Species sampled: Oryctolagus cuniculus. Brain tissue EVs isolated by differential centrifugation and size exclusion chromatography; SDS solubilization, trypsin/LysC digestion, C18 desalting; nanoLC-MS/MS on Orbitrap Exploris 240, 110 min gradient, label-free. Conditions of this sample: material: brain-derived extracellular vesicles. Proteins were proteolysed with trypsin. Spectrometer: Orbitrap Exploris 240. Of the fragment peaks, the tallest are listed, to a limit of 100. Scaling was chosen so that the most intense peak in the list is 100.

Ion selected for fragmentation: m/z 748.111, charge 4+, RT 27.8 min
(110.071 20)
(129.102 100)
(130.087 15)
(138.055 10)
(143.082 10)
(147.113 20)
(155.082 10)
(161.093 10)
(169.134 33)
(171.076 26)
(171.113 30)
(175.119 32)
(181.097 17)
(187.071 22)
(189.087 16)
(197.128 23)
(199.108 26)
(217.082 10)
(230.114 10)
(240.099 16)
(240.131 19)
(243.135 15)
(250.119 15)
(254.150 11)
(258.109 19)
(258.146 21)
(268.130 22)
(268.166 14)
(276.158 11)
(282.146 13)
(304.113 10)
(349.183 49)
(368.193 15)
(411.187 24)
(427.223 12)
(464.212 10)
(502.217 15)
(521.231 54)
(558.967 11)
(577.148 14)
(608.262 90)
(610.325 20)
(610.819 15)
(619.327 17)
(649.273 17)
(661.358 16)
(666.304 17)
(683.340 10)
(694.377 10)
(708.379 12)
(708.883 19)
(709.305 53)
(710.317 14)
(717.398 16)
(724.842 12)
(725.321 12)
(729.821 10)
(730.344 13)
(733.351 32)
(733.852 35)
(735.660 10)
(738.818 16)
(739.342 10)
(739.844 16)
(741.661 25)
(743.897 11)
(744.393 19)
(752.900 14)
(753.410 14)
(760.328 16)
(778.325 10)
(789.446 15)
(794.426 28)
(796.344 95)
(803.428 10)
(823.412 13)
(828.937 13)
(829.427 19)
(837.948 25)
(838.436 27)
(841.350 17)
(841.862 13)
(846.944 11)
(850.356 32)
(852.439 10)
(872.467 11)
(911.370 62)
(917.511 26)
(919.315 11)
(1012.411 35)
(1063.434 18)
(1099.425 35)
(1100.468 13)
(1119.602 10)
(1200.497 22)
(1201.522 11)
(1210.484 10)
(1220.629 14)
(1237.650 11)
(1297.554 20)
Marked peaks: [(175.119, "y1"), (349.183, "y3"), (464.212, "y4"), (521.231, "y5"), (608.262, "y6"), (709.305, "y7"), (796.344, "y8"), (911.370, "y9"), (1012.411, "y10"), (1200.497, "y12"), (1297.554, "y13"), (649.273, "y13^2+"), (258.109, "b2"), (683.340, "b6"), (1237.650, "b11"), (619.327, "b11^2+"), (752.900, "b14^2+"), (803.428, "b15^2+"), (846.944, "b16^2+"), (778.325, "y8-18"), (240.099, "b2-18"), (368.193, "b3-18"), (666.304, "b6-17"), (1220.629, "b11-17"), (610.325, "b11-18^2+"), (610.819, "b11-17^2+"), (708.379, "b13-18^2+"), (708.883, "b13-17^2+"), (743.897, "b14-18^2+"), (744.393, "b14-17^2+"), (794.426, "b15-18^2+"), (837.948, "b16-18^2+"), (838.436, "b16-17^2+"), (230.114, "a2"), (161.093, "int(TS-28)"), (169.134, "int(PV-28)"), (171.076, "int(TS-18)"), (171.113, "int(VA)"), (181.097, "int(TP-18)"), (189.087, "int(TS)"), (197.128, "int(PV)"), (199.108, "int(TP)"), (217.082, "int(TD)"), (258.146, "int(EK)"), (268.166, "int(PVA)"), (304.113, "int(STD)"), (502.217, "int(PTSTD)")]
Call: QEKPAEKPVETPVATSPTSTDSTSGDSSR, probability 99%
Modified residues: none
Molecular formula: C122H201N35O52
Explained intensity: 55%
Bond coverage: 16 of 28
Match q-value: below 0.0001
Protein match: RAD23 homolog B, nucleotide excision repair protein (RAD23B, A0A5F9DEE6)
Protein's organism: Oryctolagus cuniculus
Neutral mass: 2988.415 Da
Order not fixed by the main ion series: Q1-E2, K3-E6, K7-T11, P12-A14, T18-S19